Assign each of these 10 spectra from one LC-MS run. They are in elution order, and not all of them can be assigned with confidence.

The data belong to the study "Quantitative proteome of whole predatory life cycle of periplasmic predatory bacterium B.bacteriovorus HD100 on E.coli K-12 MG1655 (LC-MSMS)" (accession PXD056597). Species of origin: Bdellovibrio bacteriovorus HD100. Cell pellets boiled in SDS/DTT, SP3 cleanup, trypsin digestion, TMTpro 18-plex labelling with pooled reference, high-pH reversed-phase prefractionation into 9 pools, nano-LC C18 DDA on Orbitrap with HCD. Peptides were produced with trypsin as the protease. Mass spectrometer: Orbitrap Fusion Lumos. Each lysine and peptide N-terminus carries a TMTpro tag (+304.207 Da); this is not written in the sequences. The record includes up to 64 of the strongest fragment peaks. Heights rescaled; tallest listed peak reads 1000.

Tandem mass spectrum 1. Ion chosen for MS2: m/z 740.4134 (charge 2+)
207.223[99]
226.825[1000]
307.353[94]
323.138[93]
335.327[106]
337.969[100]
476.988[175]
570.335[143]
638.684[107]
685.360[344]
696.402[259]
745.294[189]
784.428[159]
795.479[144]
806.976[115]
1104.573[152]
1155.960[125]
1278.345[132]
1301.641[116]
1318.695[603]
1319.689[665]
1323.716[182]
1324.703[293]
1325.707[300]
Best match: AGHDVMNK - 0.95
Elemental formula: C51[13C]14H108N14[15N]4O18S | Monoisotopic mass: 1478.8161 Da | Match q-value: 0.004 | Protein's organism: Bdellovibrio bacteriovorus | Residues the ladder does not order: G2-H3, M6-K8
Marked peaks: y3 at 696.402, y4 at 795.479, y7 at 1104.573, b3 at 570.335, b4 at 685.360, b5 at 784.428

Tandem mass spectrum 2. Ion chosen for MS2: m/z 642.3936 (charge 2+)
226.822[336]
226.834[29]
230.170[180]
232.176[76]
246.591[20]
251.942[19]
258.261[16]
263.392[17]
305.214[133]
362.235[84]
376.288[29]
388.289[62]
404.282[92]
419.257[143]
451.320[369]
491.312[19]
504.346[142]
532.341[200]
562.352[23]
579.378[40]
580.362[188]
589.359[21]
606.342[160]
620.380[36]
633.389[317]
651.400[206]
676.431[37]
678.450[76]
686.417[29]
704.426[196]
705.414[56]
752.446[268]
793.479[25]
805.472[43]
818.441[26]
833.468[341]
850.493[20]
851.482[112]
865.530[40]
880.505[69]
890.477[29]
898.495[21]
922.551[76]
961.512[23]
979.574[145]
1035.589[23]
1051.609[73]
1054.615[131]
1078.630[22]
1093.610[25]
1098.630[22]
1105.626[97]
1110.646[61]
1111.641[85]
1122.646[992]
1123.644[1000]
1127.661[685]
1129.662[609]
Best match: GGITAEK - 0.99
Elemental formula: C44[13C]14H100N10[15N]4O17 | Monoisotopic mass: 1282.7742 Da | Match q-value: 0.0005 | Protein's organism: Bdellovibrio bacteriovorus | Residues the ladder does not order: none
Marked peaks: y1 at 451.320, y2 at 580.362, y3 at 651.400, y4 at 752.446, y5 at 865.530, y6 at 922.551, b1 at 362.235, b2 at 419.257, b3 at 532.341, b4 at 633.389, b5 at 704.426, b6 at 833.468, y2-H2O at 562.352, b5-H2O at 686.417, a3 at 504.346, a5 at 676.431, a6 at 805.472, tag ion at 305.214

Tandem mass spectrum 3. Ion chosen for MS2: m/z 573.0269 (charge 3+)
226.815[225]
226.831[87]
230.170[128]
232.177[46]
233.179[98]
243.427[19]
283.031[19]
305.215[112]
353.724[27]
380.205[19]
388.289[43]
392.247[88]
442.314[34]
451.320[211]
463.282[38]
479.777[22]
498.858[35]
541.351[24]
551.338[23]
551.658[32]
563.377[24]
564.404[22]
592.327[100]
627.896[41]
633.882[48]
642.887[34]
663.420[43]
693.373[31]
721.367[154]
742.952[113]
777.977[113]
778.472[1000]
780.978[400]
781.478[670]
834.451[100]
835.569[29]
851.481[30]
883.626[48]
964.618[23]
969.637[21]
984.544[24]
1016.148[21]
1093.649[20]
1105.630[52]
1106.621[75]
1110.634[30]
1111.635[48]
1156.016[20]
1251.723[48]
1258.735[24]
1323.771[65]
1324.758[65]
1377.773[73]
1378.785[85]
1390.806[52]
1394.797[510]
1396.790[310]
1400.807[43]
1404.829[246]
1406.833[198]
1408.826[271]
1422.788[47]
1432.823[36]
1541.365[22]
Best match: SAEEIKK - 0.55 or SAEELKK - 0.30
Marked peaks for the leading candidate: y1 at 451.320, y2 at 883.626, y2++ at 442.314, y3++ at 498.858, y4++ at 563.377, y5++ at 627.896, y6++ at 663.420, b1 at 392.247, b2 at 463.282, b3 at 592.327, b4 at 721.367, b5 at 834.451, b6++ at 633.882, a4 at 693.373, tag ion at 305.215

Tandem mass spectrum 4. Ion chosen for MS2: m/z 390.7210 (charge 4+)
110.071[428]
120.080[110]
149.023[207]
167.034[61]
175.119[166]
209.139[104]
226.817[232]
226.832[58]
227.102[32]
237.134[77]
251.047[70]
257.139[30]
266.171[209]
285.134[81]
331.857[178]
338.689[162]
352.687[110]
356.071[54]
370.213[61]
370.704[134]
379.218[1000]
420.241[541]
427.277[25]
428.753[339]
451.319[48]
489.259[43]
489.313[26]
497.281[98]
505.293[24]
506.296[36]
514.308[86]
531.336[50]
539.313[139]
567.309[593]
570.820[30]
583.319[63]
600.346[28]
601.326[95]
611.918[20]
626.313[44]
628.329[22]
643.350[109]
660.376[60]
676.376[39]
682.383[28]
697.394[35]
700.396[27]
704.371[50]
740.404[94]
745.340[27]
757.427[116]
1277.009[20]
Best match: DFHVPESLRR - 0.99
Elemental formula: C63[13C]7H111N19[15N]2O19 | Monoisotopic mass: 1558.8541 Da | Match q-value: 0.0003 | Protein's organism: Bdellovibrio bacteriovorus | Residues the ladder does not order: S7-R9
Marked peaks: y1 at 175.119, y4 at 531.336, y4++ at 266.171, y5 at 660.376, y6 at 757.427, y6++ at 379.218, y7++ at 428.753, y8++ at 497.281, y8+++ at 331.857, y9++ at 570.820, b1 at 420.241, b2 at 567.309, b3 at 704.371, b3++ at 352.687, y3-NH3 at 427.277, y4-NH3 at 514.308, y5-NH3 at 643.350, y6-NH3 at 740.404, y6-H2O++ at 370.213, y6-NH3++ at 370.704, a2 at 539.313, a3 at 676.376, internal HV-CO at 209.139, internal PE at 227.102, internal HV at 237.134, internal FH-CO at 257.139, internal FH at 285.134, internal PESLR at 583.319, immonium H at 110.071, immonium F at 120.080

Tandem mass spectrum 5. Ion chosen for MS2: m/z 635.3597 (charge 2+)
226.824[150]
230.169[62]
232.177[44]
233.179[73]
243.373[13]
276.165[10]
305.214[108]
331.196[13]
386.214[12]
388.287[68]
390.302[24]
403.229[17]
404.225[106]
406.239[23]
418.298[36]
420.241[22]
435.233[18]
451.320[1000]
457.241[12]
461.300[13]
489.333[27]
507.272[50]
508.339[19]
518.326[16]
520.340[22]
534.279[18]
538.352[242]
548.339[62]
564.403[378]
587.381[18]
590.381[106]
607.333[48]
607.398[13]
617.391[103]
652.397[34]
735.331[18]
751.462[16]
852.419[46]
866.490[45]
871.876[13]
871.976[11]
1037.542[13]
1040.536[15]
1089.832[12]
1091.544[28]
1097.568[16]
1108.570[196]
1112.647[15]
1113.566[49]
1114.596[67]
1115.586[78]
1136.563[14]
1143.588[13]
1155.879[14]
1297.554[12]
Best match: IAYVDQTR - 0.90
Elemental formula: C50[13C]7H93N13[15N]2O17 | Monoisotopic mass: 1268.7049 Da | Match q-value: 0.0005 | Protein's organism: Bdellovibrio bacteriovorus | Residues the ladder does not order: T7-R8
Marked peaks: y2 at 276.165, y3 at 404.225, y7 at 852.419, b1 at 418.298, b2 at 489.333, b3 at 652.397, b4 at 751.462, b5 at 866.490, y3-H2O at 386.214, a1 at 390.302, tag ion at 305.214

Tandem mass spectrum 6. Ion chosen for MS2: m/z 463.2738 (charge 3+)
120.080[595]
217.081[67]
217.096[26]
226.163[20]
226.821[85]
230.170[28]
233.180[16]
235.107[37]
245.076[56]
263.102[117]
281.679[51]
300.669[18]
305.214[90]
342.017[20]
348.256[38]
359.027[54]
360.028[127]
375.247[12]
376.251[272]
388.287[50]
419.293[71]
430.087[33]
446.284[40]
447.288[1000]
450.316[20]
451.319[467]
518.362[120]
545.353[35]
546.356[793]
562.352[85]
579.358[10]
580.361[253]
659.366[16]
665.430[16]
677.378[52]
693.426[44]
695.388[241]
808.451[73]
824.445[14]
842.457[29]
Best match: AAVFDEK - 0.99
Elemental formula: C51[13C]14H104N10[15N]4O18 | Monoisotopic mass: 1386.8004 Da | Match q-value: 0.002 | Protein's organism: Bdellovibrio bacteriovorus | Residues the ladder does not order: none
Marked peaks: y1 at 451.319, y1++ at 226.163, y2 at 580.361, y3 at 695.388, y4 at 842.457, b1 at 376.251, b2 at 447.288, b3 at 546.356, b4 at 693.426, b5 at 808.451, y2-H2O at 562.352, y2-H2O++ at 281.679, y3-H2O at 677.378, y4-H2O at 824.445, a1 at 348.256, a2 at 419.293, a3 at 518.362, a4 at 665.430, internal DE-CO at 217.081, internal FD-CO at 235.107, internal DE at 245.076, internal FD at 263.102, immonium F at 120.080, tag ion at 305.214

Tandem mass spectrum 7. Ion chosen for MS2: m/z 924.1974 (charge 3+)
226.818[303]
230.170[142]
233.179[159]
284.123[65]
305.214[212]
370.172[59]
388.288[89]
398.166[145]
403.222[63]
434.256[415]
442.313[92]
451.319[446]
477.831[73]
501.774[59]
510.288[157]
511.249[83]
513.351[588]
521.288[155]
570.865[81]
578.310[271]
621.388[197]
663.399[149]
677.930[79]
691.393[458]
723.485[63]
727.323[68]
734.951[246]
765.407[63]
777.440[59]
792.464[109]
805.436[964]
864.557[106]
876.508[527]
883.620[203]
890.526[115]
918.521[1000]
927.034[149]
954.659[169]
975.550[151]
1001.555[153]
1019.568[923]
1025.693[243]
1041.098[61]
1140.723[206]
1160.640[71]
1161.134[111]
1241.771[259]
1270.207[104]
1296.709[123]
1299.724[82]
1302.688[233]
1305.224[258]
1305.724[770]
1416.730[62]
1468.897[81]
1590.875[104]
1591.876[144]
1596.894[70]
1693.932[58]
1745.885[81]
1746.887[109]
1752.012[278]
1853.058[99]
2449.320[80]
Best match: ESGLNITPADNLTDAAKK - 0.99
Elemental formula: C102[13C]21H207N25[15N]6O39 | Monoisotopic mass: 2769.5694 Da | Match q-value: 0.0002 | Protein's organism: Bdellovibrio bacteriovorus | Residues the ladder does not order: P8-A9
Marked peaks: y1 at 451.319, y2 at 883.620, y2++ at 442.313, y3 at 954.659, y3++ at 477.831, y4 at 1025.693, y4++ at 513.351, y5 at 1140.723, y5++ at 570.865, y6 at 1241.771, y6++ at 621.388, y7++ at 677.930, y8 at 1468.897, y8++ at 734.951, y9++ at 792.464, y11 at 1752.012, y11++ at 876.508, y12 at 1853.058, y12++ at 927.034, b1 at 434.256, b2 at 521.288, b3 at 578.310, b4 at 691.393, b5 at 805.436, b6 at 918.521, b7 at 1019.568, b10 at 1302.688, b11 at 1416.730, b14 at 1745.885, b17++ at 1160.640, b7-H2O at 1001.555, a4 at 663.399, a5 at 777.440, a6 at 890.526, internal PAD at 284.123, internal PADN at 398.166, internal PADNL at 511.249, tag ion at 305.214, b17++ iso1 at 1161.134, b14 iso1 at 1746.887

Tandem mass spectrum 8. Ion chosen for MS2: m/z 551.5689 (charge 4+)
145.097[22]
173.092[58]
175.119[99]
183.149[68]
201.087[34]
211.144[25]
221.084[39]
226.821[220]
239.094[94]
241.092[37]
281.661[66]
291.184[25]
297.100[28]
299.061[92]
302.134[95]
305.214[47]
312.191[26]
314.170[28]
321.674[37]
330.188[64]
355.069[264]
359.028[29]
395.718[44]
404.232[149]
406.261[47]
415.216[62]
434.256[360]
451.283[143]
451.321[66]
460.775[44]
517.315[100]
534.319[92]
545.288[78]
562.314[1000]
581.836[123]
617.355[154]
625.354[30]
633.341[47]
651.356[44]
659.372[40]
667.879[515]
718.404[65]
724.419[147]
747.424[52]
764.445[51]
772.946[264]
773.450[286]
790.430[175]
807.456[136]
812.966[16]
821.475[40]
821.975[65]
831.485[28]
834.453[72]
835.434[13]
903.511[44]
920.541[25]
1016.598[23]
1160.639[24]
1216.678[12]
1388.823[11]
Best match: EQPPITAELLPEIHRR - 0.99
Elemental formula: C92[13C]7H164N26[15N]2O28 | Monoisotopic mass: 2202.2445 Da | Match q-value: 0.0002 | Protein's organism: Bdellovibrio bacteriovorus | Residues the ladder does not order: P11-E12, I13-R15
Marked peaks: y1 at 175.119, y4++ at 291.184, y6 at 807.456, y6++ at 404.232, y7 at 920.541, y7++ at 460.775, y8++ at 517.315, y9++ at 581.836, y10++ at 617.355, y11++ at 667.879, y12++ at 724.419, y13++ at 772.946, y14++ at 821.475, b1 at 434.256, b2 at 562.314, b3 at 659.372, y6-NH3 at 790.430, y6-NH3++ at 395.718, y7-NH3 at 903.511, y8-NH3 at 1016.598, y10-NH3 at 1216.678, y14-NH3++ at 812.966, b2-NH3 at 545.288, a1 at 406.261, a2 at 534.319, internal TA-CO at 145.097, internal TA at 173.092, internal PI-CO at 183.149, internal AE at 201.087, internal PI at 211.144, internal TAE at 302.134, internal PIT at 312.191, internal AEL at 314.170, internal ITAE at 415.216, internal PITAEL at 625.354, internal PEIHR at 633.341, tag ion at 305.214, y13++ iso1 at 773.450, y14++ iso1 at 821.975

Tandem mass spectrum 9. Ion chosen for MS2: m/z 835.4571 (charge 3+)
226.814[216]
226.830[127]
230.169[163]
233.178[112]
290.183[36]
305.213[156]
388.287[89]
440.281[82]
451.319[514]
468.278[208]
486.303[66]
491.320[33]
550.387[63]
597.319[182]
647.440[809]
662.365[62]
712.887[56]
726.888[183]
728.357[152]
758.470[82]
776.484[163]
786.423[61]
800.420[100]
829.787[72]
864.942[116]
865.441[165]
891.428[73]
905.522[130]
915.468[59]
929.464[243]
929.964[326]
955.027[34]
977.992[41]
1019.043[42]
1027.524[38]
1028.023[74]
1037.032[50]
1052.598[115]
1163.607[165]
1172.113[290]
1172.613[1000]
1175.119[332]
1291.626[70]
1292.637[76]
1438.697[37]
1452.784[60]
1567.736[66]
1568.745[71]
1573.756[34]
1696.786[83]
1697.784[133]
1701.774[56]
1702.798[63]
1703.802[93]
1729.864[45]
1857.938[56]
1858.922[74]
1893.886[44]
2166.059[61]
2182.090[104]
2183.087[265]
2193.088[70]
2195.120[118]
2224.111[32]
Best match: YEMYKEFEEPVK - 0.99
Elemental formula: C98[13C]21H181N17[15N]6O32S | Monoisotopic mass: 2503.3490 Da | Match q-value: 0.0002 | Protein's organism: Bdellovibrio bacteriovorus | Residues the ladder does not order: none
Marked peaks: y1 at 451.319, y2 at 550.387, y3 at 647.440, y4 at 776.484, y5 at 905.522, y6 at 1052.598, y11++ at 1019.043, b1 at 468.278, b2 at 597.319, b3 at 728.357, b4 at 891.428, b5++ at 662.365, b6++ at 726.888, b7++ at 800.420, b8++ at 864.942, b9 at 1857.938, b9++ at 929.464, b10++ at 977.992, b11++ at 1027.524, y4-H2O at 758.470, a1 at 440.281, p-NH3+++ at 829.787, tag ion at 305.213, b8++ iso1 at 865.441, b9++ iso1 at 929.964, b11++ iso1 at 1028.023

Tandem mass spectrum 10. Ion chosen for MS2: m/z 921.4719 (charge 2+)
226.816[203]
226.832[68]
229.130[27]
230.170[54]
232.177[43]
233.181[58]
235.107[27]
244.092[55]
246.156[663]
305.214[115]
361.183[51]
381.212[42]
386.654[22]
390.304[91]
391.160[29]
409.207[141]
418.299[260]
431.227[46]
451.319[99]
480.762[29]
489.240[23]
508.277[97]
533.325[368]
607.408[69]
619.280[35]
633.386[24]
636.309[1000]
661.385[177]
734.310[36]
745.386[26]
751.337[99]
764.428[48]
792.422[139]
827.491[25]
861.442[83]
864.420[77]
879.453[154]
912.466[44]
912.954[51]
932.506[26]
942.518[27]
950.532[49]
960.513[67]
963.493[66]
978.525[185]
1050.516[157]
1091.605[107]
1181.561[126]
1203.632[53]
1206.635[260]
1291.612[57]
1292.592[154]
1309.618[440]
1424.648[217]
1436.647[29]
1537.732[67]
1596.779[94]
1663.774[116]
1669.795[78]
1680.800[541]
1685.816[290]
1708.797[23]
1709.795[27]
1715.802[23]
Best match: LDQMSVIDFQDAR - 0.99
Elemental formula: C73[13C]7H129N19[15N]2O26S | Monoisotopic mass: 1840.9314 Da | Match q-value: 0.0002 | Protein's organism: Bdellovibrio bacteriovorus | Residues the ladder does not order: A12-R13
Marked peaks: y2 at 246.156, y3 at 361.183, y4 at 489.240, y5 at 636.309, y6 at 751.337, y7 at 864.420, y8 at 963.493, y9 at 1050.516, y10 at 1181.561, y11 at 1309.618, y12 at 1424.648, b1 at 418.299, b2 at 533.325, b3 at 661.385, b4 at 792.422, b5 at 879.453, b6 at 978.525, b7 at 1091.605, b8 at 1206.635, b11 at 1596.779, y2-NH3 at 229.130, y5-NH3 at 619.280, y6-NH3 at 734.310, y11-H2O at 1291.612, y11-NH3 at 1292.592, b5-H2O at 861.442, b6-H2O at 960.513, a1 at 390.304, a3 at 633.386, a4 at 764.428, a6 at 950.532, p-H2O++ at 912.466, p-NH3++ at 912.954, internal DQ at 244.092, internal DFQ at 391.160, tag ion at 305.214